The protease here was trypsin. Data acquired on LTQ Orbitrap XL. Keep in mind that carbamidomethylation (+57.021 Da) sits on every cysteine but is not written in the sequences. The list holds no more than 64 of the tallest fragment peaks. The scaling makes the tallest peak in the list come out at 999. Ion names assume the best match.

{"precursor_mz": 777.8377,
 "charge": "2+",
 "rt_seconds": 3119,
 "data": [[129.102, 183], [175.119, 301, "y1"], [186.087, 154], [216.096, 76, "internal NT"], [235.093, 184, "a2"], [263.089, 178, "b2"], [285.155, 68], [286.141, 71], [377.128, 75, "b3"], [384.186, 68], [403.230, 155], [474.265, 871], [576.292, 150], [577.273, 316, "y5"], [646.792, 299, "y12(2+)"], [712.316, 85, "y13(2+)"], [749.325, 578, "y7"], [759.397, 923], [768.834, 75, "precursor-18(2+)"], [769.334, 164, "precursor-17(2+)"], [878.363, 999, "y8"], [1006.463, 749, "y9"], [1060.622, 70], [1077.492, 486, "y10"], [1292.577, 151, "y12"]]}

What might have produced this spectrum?
MMNTAKEGDEAMAR 0.99